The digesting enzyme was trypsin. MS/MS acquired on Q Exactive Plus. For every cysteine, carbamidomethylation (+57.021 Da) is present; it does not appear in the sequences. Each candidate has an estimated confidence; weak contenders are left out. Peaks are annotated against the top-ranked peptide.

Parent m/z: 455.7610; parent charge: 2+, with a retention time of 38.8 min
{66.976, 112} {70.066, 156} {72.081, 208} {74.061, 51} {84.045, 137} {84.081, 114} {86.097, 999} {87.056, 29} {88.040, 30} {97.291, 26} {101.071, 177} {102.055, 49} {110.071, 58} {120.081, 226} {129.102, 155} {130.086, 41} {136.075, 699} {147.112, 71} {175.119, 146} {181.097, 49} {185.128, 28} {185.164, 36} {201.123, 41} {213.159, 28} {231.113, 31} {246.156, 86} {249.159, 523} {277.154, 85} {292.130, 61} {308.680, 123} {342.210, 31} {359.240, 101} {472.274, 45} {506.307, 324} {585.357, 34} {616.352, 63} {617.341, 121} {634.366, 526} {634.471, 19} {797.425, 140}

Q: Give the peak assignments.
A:
175.119 → y1
246.156 → y2
359.240 → y3
506.307 → y4
634.366 → y5
797.425 → y6
277.154 → b2
342.210 → y3-NH3
617.341 → y5-NH3
249.159 → a2
185.128 → internal LA
292.130 → internal YQ
84.045 → imm(Q-NH3)
86.097 → imm(L/I)
101.071 → imm(Q)
120.081 → imm(F)
136.075 → imm(Y)

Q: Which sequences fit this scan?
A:
1. LYQFLAR, almost certain, 99%